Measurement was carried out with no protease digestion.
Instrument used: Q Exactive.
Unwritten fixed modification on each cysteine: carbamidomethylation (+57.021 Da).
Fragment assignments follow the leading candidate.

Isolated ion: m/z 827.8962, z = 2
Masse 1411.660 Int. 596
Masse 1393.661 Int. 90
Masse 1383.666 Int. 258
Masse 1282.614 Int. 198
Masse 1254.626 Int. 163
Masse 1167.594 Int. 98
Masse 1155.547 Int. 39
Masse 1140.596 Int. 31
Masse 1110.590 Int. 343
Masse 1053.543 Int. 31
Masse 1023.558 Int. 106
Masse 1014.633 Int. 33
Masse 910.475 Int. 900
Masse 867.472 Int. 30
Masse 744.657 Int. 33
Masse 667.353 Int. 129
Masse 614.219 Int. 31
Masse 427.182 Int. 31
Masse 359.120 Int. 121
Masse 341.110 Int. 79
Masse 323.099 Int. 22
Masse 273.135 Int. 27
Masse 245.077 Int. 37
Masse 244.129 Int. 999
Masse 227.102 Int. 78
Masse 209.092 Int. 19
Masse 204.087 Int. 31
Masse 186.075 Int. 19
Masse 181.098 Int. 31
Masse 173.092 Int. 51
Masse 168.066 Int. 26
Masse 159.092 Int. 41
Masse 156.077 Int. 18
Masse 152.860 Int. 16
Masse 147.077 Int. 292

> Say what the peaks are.
147.077 = y1 +Q, 244.129 = y2 +P, 910.475 = y8, 1023.558 = y9 +L, 1110.590 = y10 +S, 245.077 = b2 +ED, 359.120 = b3 +N, 1282.614 = b11, 1411.660 = b12 +E, 227.102 = y2-NH3, 341.110 = b3-H2O, 614.219 = b5-H2O, 1393.661 = b12-H2O, 1254.626 = a11, 1383.666 = a12, 667.353 = int PNRAVE, 159.092 = W immonium

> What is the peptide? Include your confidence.
EDNWSLPNRAVEPQ - almost certain

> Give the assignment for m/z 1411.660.
The annotation at m/z 1411.660 is b12, which stands for the first 12 residues (EDNWSLPNRAVE), charge 1+.

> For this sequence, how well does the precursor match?
theoretical_mz=827.8946; error=+1.9 ppm.

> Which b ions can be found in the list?
b2, b3, b11 and b12.